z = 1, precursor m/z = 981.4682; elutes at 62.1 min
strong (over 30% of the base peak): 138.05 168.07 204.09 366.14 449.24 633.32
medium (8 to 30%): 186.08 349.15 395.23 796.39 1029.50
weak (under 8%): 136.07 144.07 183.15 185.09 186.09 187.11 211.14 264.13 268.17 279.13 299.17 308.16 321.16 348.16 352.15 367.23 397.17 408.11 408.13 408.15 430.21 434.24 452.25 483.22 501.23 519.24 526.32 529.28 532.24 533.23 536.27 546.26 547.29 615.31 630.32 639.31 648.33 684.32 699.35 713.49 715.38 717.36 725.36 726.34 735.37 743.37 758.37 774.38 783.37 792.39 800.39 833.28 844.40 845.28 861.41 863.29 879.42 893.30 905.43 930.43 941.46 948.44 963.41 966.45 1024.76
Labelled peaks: 449.24 = y4+, 536.27 = y5+, 633.32 = y6+, 796.39 = y7+, 186.09 = b2+, 349.15 = b3+, 533.23 = b5+, 743.37 = b7+, 800.39 = b8+, 615.31 = y6-H2O+, 725.36 = b7-H2O+, 726.34 = b7-NH3+, 783.37 = b8-NH3+, 321.16 = a3+, 715.38 = a7+, 268.17 = int PLG, 348.16 = int YPS, 395.23 = int PSPL, 452.25 = int PSPLG, 136.07 = imm(Y)
Ranked matches:
1. NAYPSPLGY (99%)
Molecular formula: C46H64N10O14 | Calculated mass: 980.4603 Da | Mass error: +0.6 ppm | Bonds covered: 6 of 8 | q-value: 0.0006 | Species: Homo sapiens | Neutral mass: 980.461 Da | Residues whose order the peaks leave open: N1-A2, P6-L7

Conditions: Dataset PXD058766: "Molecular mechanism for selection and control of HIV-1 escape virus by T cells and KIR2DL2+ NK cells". Species in the dataset: Homo sapiens and Human immunodeficiency virus 1. Experimental condition: strain: CD4.221-C*12:02; material: B lymphoblastoid cells; treatment: HIV-1 NL4-3 PolV472A infection; genotype: virus Pol V472A mutant; time: 3 days post infection; extract: HLA class I peptides (W6/32 immunoprecipitation); fraction: odd fraction pool. The samples were not digested with a protease. Note that the instrument was Q Exactive HF.